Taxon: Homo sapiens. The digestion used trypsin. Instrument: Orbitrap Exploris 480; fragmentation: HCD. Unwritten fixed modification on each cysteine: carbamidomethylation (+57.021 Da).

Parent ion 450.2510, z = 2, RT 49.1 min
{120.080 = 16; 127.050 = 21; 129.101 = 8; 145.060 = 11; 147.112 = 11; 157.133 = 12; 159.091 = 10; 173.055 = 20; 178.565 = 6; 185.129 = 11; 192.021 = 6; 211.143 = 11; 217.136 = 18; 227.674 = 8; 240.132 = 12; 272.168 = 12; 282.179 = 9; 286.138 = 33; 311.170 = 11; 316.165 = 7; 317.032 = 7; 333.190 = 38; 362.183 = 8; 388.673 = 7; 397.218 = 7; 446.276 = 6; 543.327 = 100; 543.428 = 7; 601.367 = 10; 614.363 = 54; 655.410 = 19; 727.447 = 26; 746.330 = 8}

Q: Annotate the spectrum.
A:
y1 +K	147.112
y2 +W	333.190
y3 +L	446.276
y4 +P	543.327
y4(2+)	272.168
y5 +A	614.363
y6 +L	727.447
b2 +GD	173.055
b3 +L	286.138
y1-H2O	129.101
y2-NH3	316.165
a2	145.060
internal LA-CO	157.133
internal LA	185.129
internal PL	211.143
internal LAP	282.179
immonium W	159.091

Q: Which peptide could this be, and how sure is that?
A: GDLAPLWK [very high, 99%]

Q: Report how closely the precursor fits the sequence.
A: Referenced to the computed m/z of 450.2529, the error is -4.2 ppm.

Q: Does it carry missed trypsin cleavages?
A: No site was missed.

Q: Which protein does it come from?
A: Regulator of nonsense transcripts 1 (UPF1, Q92900), residues 379 to 386.